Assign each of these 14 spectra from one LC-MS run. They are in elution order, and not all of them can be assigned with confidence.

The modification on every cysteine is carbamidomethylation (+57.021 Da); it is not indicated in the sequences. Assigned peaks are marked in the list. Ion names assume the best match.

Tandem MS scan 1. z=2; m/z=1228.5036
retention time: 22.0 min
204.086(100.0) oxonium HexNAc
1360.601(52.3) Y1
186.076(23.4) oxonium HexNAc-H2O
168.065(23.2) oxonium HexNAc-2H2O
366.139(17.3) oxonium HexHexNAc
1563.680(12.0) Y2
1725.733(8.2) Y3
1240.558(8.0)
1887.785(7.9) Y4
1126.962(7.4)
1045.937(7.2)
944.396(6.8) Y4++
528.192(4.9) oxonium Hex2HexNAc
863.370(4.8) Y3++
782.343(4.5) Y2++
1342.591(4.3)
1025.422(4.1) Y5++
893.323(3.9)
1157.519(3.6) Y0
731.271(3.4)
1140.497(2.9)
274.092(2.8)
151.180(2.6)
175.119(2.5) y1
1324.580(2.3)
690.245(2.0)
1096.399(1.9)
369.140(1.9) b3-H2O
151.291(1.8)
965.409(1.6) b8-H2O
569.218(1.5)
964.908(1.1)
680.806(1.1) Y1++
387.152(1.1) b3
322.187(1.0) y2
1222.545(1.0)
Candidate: EEQFN[Glycan:HexNAc4Hex3]STFR (fairly confident, 90%)
Monoisotopic mass: 2454.9909 Da | Precursor neutral mass: 2454.993 Da | Order taken from the database: E1-Q3, F4-T7

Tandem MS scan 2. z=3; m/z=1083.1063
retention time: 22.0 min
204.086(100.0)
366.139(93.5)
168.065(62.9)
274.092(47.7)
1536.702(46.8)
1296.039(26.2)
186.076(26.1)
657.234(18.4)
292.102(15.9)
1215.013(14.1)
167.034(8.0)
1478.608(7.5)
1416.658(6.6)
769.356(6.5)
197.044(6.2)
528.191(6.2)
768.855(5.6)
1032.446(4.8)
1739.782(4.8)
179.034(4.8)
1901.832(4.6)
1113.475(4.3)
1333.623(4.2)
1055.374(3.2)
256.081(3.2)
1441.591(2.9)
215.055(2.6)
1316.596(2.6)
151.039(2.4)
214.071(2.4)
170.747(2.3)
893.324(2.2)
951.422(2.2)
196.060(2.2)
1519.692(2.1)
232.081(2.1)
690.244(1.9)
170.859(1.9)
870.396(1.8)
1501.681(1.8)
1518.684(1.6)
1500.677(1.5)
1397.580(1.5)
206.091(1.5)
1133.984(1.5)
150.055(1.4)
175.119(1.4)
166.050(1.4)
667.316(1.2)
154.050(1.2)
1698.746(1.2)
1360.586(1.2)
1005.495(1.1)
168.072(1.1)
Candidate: none found
Precursor neutral mass: 3246.297 Da

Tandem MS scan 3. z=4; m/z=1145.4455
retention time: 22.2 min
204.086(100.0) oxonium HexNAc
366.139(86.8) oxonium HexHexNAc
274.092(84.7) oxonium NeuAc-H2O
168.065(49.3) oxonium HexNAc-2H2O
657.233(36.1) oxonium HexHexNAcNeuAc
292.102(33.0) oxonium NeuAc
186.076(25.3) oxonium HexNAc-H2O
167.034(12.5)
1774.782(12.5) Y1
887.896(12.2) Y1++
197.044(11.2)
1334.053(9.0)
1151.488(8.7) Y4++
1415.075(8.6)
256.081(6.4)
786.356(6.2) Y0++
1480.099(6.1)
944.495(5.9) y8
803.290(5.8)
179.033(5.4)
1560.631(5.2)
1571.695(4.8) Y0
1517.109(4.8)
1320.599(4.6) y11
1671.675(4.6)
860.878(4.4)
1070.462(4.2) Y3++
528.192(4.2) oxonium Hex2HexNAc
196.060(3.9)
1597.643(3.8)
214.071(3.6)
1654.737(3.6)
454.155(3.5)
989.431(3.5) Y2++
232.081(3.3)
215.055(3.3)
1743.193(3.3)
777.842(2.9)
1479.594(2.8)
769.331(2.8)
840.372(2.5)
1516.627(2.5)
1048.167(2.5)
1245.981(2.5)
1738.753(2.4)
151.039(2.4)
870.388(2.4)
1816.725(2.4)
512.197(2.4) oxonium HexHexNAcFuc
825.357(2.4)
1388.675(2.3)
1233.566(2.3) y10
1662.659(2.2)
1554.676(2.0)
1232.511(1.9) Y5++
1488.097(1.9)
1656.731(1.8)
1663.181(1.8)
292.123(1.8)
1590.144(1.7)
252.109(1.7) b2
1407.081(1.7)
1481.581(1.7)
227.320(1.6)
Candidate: N[Glycan:HexNAc5Hex6Fuc1NeuAc3]HSCEPCQTLAVR (fairly confident, 90%)
Monoisotopic mass: 4577.7560 Da | Precursor neutral mass: 4577.753 Da | Order taken from the database: N1-H2, C4-E5, P6-R13

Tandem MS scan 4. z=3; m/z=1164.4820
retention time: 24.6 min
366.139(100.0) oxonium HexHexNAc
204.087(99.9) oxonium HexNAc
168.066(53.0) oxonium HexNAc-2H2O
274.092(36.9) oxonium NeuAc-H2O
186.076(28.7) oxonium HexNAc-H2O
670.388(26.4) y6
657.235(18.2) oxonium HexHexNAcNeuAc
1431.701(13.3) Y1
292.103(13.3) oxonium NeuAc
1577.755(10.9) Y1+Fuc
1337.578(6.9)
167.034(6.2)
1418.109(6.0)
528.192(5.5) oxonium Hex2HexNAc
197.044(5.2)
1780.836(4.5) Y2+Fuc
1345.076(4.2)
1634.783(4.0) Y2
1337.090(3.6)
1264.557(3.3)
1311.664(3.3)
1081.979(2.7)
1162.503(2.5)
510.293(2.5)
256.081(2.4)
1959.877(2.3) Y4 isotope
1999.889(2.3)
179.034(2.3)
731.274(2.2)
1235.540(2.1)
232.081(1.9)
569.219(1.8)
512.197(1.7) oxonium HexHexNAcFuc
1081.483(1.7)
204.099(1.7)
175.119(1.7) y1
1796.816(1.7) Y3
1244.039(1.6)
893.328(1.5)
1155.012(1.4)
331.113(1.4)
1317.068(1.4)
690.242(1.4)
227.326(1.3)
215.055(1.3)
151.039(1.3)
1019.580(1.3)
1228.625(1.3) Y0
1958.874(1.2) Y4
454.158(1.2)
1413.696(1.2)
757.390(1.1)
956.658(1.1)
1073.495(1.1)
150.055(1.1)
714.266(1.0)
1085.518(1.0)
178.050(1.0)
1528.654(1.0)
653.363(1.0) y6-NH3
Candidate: EN[Glycan:HexNAc5Hex5Fuc1NeuAc1]ISDPTSPLR (fairly confident, 90%)
Monoisotopic mass: 3490.4238 Da | Precursor neutral mass: 3490.424 Da | Order taken from the database: E1-D5, P6-L10

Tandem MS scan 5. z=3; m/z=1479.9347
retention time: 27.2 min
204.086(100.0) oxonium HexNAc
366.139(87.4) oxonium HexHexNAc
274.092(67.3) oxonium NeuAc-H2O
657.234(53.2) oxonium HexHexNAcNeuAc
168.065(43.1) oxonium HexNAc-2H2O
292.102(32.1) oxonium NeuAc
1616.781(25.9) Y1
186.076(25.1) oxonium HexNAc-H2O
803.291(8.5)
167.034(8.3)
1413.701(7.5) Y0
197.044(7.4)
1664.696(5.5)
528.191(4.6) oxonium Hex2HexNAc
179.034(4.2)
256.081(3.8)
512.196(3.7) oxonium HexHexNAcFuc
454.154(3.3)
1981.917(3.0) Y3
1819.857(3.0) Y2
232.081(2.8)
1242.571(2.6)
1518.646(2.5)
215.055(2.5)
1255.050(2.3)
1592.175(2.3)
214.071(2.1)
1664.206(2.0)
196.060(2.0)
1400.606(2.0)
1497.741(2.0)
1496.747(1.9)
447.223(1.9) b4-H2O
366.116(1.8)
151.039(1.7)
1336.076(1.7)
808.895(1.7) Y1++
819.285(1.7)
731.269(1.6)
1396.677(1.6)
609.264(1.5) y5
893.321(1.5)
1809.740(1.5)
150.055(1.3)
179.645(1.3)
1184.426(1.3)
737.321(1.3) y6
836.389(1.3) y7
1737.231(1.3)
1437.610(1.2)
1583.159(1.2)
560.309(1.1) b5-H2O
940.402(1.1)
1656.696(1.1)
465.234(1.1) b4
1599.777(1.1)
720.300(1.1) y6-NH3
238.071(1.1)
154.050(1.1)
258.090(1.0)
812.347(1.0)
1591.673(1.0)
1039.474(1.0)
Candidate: ITYSIVQTNCSK plus an N-glycan near 3024 Da; its composition is open (fairly confident, 90%)
Precursor neutral mass: 4436.782 Da

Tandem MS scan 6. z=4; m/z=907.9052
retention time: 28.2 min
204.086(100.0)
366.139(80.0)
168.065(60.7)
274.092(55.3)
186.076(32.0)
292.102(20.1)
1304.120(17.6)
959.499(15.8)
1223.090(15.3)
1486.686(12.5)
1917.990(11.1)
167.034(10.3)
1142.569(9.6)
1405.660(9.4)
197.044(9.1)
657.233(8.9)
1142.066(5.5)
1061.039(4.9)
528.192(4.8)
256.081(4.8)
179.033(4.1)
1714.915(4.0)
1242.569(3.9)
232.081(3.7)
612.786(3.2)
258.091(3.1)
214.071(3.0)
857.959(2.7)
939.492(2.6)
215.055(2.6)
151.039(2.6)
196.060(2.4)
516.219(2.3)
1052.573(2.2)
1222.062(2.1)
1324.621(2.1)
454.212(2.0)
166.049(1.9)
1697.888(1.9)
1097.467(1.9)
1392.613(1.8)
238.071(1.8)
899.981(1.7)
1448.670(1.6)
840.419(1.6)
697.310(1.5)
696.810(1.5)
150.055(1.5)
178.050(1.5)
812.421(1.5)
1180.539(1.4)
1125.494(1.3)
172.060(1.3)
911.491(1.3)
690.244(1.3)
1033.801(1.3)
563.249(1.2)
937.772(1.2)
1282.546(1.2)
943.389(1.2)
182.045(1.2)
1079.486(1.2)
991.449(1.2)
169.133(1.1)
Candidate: none found
Precursor neutral mass: 3627.592 Da

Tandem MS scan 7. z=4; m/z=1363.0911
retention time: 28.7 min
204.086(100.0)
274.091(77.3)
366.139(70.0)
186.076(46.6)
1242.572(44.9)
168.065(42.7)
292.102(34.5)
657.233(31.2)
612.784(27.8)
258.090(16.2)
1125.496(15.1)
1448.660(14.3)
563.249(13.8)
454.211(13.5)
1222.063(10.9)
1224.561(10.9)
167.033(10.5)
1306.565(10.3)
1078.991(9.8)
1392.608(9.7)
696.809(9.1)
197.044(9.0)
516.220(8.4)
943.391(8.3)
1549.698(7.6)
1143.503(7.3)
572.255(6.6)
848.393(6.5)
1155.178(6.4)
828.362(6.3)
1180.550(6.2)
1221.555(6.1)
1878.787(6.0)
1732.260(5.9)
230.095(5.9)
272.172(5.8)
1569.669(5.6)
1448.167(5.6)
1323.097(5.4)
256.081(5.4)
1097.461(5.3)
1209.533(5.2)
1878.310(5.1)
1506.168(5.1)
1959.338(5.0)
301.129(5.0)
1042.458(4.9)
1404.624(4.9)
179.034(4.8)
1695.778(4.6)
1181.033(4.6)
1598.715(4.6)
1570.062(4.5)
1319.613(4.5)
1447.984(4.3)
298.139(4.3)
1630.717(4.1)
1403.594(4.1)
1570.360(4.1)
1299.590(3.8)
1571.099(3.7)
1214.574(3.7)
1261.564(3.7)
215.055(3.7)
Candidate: not identified
Precursor neutral mass: 5448.335 Da

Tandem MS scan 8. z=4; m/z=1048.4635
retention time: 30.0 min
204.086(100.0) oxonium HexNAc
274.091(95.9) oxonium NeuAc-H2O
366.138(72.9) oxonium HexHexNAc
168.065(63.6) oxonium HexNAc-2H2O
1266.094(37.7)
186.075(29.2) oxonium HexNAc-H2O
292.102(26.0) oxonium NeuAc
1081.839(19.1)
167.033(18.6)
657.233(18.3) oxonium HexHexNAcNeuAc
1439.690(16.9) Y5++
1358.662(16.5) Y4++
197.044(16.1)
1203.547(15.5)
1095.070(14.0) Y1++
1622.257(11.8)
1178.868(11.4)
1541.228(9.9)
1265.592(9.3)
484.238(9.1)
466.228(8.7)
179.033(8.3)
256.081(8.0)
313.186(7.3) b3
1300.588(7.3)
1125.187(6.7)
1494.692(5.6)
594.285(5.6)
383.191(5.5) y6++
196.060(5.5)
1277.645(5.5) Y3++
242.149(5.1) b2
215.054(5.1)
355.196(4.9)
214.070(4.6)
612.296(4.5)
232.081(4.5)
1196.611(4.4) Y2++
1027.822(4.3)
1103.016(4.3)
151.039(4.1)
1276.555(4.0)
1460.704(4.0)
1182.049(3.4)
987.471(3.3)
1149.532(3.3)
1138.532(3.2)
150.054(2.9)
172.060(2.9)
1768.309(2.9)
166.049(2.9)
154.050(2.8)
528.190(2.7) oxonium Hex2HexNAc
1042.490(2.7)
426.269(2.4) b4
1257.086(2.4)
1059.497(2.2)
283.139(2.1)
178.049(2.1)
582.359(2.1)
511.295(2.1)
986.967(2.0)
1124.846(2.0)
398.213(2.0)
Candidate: LQAILGVPWKDKN[Glycan:HexNAc4Hex5NeuAc2]CTSR (fairly confident, 90%)
Monoisotopic mass: 4189.8241 Da | Precursor neutral mass: 4189.825 Da | Order taken from the database: L1-Q2, L5-D11, K12-R17

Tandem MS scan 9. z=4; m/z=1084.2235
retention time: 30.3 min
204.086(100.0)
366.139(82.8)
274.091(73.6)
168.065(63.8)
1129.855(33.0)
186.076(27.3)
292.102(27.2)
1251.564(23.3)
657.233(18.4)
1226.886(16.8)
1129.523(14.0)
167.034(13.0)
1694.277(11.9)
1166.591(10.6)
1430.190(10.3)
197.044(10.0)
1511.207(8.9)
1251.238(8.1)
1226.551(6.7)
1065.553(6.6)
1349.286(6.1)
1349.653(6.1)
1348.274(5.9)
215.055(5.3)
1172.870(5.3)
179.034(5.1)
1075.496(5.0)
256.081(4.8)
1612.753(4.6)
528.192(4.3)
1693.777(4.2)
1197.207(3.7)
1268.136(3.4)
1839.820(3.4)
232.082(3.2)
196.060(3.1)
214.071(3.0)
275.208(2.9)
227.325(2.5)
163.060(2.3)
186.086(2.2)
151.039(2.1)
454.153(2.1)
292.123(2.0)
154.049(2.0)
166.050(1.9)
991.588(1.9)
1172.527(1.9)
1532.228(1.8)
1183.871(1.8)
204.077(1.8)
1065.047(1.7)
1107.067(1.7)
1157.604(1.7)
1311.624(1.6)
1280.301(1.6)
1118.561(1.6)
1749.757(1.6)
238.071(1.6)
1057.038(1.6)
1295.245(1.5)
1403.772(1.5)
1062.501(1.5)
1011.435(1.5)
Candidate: unknown
Precursor neutral mass: 4332.865 Da

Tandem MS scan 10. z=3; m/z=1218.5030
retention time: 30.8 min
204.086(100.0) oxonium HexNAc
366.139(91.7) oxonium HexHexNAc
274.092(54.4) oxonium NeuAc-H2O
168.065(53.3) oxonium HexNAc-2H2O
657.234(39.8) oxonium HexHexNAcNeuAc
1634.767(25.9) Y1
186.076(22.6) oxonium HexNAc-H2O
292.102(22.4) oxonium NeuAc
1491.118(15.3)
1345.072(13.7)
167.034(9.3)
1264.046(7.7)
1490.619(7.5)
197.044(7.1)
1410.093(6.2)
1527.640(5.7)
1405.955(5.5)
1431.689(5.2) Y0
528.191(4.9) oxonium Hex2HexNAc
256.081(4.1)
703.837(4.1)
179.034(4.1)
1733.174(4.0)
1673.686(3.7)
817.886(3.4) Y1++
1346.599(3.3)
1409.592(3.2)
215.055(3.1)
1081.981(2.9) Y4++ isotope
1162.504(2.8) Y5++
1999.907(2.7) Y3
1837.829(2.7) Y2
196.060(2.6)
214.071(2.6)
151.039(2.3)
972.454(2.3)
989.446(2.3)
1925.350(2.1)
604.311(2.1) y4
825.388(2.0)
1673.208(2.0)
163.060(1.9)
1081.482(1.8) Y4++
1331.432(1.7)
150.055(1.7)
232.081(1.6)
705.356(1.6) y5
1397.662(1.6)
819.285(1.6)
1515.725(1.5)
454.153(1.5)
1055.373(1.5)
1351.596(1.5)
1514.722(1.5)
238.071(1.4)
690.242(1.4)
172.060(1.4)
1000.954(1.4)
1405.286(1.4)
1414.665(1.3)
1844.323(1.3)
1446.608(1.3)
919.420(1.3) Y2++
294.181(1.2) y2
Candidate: LNAENNATFYFK carrying about 2222 Da of N-glycan of unsettled composition (fairly confident, 90%)
Precursor neutral mass: 3652.487 Da

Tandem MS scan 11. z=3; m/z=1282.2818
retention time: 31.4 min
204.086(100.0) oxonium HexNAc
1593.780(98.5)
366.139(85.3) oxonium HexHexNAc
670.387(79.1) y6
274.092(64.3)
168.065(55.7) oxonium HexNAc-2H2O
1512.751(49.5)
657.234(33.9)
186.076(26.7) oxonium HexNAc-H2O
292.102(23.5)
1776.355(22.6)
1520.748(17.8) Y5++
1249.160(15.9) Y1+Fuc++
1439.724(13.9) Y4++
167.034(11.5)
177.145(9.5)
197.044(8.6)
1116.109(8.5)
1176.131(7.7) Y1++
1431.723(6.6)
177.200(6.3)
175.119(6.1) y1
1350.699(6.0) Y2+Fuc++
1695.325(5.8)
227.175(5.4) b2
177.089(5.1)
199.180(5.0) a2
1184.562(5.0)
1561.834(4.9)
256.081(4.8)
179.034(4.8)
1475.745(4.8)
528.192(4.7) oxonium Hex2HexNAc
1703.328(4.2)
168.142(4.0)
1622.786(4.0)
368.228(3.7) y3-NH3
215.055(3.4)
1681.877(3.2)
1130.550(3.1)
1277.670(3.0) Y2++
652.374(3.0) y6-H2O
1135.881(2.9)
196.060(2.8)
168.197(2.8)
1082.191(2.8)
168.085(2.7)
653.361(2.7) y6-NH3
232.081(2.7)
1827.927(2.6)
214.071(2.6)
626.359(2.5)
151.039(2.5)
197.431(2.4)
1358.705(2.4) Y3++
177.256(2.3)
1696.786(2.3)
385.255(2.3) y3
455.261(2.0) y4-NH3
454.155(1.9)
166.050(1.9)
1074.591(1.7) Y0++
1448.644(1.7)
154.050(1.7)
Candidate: IIVPLNNRENISDPTSPLR plus an N-glycan near 1696 Da; its composition is open, taking the precursor as the M+1 isotope peak (fairly confident, 90%)
Precursor neutral mass: 3843.824 Da

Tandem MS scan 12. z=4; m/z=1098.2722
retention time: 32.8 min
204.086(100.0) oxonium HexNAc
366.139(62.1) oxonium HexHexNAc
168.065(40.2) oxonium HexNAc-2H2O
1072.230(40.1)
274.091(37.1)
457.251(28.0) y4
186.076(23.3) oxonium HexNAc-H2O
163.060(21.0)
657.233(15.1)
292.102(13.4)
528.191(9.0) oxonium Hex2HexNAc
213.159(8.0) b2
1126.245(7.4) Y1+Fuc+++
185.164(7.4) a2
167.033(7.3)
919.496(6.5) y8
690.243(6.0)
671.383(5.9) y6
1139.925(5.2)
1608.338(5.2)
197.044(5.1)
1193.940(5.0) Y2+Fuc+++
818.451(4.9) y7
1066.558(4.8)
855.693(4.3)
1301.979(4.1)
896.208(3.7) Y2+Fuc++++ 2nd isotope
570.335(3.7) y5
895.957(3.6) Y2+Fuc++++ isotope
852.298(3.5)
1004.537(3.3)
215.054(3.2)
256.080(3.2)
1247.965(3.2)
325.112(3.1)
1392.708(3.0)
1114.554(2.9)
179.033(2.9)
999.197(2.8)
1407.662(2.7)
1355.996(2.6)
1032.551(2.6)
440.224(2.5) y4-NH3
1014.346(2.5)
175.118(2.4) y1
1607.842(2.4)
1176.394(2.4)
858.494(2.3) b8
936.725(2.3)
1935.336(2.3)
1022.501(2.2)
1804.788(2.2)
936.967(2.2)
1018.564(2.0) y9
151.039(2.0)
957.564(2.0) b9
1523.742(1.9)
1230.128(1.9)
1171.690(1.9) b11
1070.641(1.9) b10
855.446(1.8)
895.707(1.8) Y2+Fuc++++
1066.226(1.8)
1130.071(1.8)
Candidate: LVLSSEKTVLTPATNHM[Oxidation]GNVTFTIPANR plus an N-glycan near 1362 Da; its composition is open (fairly confident, 90%)
Precursor neutral mass: 4389.060 Da

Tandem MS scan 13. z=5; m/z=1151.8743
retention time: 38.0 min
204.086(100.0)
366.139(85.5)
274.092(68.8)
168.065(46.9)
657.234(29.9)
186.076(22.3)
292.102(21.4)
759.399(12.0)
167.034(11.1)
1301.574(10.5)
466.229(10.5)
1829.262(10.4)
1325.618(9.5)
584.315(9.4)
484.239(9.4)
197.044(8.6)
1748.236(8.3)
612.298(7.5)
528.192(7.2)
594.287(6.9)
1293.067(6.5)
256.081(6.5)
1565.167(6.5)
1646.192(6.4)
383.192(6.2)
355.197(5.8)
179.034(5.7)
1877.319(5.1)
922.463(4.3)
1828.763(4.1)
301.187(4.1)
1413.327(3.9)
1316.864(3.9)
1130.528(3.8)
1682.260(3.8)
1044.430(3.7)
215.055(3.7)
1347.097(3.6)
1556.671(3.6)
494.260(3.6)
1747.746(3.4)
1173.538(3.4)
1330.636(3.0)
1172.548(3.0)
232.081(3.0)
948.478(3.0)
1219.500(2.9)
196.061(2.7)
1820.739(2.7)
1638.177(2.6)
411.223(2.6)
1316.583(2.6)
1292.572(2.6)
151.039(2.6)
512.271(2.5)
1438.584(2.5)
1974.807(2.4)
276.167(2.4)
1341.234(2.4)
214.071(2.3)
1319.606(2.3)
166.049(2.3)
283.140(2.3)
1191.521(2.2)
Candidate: no peptide assigned
Precursor neutral mass: 5754.335 Da

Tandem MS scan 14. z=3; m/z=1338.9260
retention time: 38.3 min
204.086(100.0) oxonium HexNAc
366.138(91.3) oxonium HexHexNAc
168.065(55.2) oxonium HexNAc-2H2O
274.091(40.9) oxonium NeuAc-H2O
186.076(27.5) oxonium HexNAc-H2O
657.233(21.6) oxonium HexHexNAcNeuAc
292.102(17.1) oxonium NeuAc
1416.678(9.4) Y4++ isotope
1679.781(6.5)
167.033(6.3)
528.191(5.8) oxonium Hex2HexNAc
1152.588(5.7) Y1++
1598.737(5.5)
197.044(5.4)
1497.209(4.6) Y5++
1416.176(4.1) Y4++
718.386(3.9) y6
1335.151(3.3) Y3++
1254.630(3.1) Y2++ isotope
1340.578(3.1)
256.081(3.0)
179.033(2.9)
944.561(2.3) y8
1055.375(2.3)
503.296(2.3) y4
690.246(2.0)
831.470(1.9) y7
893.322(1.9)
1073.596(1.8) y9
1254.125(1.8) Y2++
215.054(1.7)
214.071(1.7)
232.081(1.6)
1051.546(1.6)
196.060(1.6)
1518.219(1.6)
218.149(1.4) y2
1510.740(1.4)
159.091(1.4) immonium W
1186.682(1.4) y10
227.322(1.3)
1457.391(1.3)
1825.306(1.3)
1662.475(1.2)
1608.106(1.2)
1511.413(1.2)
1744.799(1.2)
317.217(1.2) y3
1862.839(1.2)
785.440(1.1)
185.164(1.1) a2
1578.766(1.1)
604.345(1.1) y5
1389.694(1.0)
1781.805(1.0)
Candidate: VLSN[Glycan:HexNAc4Hex5NeuAc1]NSDANLELINTWVAK (fairly confident, 90%)
Monoisotopic mass: 4013.7622 Da | Precursor neutral mass: 4013.756 Da | Order taken from the database: V1-N9, A18-K19

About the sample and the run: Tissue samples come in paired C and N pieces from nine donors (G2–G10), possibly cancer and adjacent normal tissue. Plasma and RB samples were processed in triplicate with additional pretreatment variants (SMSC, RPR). Experimental condition: material: plasma. Proteolytic enzyme: trypsin. MS/MS fragmentation: HCD.